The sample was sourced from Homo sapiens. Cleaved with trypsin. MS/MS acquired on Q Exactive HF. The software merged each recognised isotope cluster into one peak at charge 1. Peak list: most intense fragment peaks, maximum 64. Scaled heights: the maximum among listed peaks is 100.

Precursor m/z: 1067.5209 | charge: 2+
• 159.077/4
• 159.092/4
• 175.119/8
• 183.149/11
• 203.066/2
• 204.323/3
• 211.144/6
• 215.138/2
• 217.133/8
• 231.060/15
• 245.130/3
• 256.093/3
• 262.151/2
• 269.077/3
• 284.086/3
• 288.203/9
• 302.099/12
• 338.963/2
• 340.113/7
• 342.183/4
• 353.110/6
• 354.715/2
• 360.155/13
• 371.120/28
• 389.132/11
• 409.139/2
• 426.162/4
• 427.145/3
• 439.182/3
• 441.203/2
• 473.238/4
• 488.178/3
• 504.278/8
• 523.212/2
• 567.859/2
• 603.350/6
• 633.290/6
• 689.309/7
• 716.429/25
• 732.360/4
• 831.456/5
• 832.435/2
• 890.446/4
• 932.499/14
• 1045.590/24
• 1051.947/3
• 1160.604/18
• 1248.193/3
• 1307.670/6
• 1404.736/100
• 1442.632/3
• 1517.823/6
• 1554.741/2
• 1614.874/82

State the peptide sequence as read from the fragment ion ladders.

The precursor m/z of 1067.5209 at charge 2+ translates to a neutral mass of 2133.027 Da.

y-ion ladder, read starting at the C-terminus, from H2O plus a proton (19.018):
y1 175.119: +156.101 = R
y2 288.203: +113.084 = L/I
y4 504.278: +216.075 = a mass that would fit C + L/I, or D + T, or E + S
y5 603.350: +99.072 = V
y6 716.429: +113.079 = L/I
y7 831.456: +115.027 = D
y8 932.499: +101.043 = T
y9 1045.590: +113.091 = L/I
y10 1160.604: +115.014 = D
y11 1307.670: +147.066 = F
y12 1404.736: +97.066 = P
y13 1517.823: +113.087 = L/I
y14 1614.874: +97.051 = P
From the final y ion to the full peptide (MH+): 519.16 = a stretch of undetermined residues

For the b series, read from the N-terminus and start from a proton (1.007):
b2 231.060: +230.053 = possibly D + D
b3 302.099: +71.039 = A
b4 389.132: +87.033 = S

b 389.132 plus y 1614.874 differs from the neutral mass plus two protons by 131.04 = M

That gives [230.053 Da]ASMPLPFDLTDLV[216.075 Da]LR; these steps do not settle the rest. Mass does not tell L from I, so L stands for either.

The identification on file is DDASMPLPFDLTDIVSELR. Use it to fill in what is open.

230.053 Da is DD, whose residues add up to 230.054.
216.075 Da is SE, whose residues add up to 216.075.
The whole peptide comes to 2133.030 Da, against 2133.027 measured.

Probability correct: 0.99
Marked peaks: 175.119 (y1+); 288.203 (y2+); 504.278 (y4+); 603.350 (y5+); 716.429 (y6+); 831.456 (y7+); 932.499 (y8+); 1045.590 (y9+); 1160.604 (y10+); 1307.670 (y11+); 1404.736 (y12+); 1517.823 (y13+); 1614.874 (y14+); 231.060 (b2+); 302.099 (b3+); 389.132 (b4+); 284.086 (b3-H2O+); 371.120 (b4-H2O+); 203.066 (a2+); 159.077 (AS internal); 183.149 (PL-CO internal); 211.144 (PL internal); 215.138 (LT internal); 217.133 (PF-CO internal); 245.130 (PF internal); 342.183 (MPL internal); 360.155 (PFD internal); 473.238 (LPFD internal); 689.309 (PFDLTD internal)